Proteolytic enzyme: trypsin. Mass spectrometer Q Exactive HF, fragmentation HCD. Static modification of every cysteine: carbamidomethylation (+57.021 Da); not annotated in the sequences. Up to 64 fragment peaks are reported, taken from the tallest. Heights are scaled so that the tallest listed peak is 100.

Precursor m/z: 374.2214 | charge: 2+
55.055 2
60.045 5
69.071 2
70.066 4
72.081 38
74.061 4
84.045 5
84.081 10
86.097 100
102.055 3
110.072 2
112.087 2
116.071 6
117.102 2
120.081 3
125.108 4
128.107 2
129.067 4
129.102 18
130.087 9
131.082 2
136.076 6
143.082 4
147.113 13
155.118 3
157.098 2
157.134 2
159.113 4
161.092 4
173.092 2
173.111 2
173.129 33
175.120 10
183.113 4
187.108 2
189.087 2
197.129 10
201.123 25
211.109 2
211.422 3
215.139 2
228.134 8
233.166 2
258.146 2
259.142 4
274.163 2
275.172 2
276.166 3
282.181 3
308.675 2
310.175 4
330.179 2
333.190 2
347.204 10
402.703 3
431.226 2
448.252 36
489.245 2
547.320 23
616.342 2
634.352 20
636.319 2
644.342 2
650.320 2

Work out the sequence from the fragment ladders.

Precursor at m/z 374.2214 and 2+, hence neutral mass 746.428 Da.

The y ladder begins at 19.018 (water plus a proton) and is read from the C-terminus:
y1 175.120: +156.102 = R
y2 276.166: +101.046 = T
y3 347.204: +71.038 = A
y4 448.252: +101.048 = T
y5 547.320: +99.068 = V
y6 634.352: +87.032 = S
Remainder from the last y ion to MH+: 113.08 = L/I

We match the spectrum to LSVTATR, calculated mass 746.429 Da. The mass differences alone cannot distinguish L from I.

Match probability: 0.99
Marked peaks: 86.097 Imm-L/I | 72.081 Imm-V | 448.252 y4 | 173.129 a2 | 201.123 b2 | 547.320 y5 | 634.352 y6 | 175.120 y1 | 347.204 y3 | 60.045 Imm-S | 259.142 y2-NH3 | 74.061 Imm-T | 159.113 internal SV-CO | 183.113 b2-H2O | 282.181 b3-H2O | 276.166 y2 | 187.108 internal SV | 330.179 y3-NH3 | 173.092 internal TA | 274.163 y5++ | 616.342 y6-H2O | 308.675 y6-H2O++ | 431.226 y4-NH3 | 112.087 Imm-R-NH3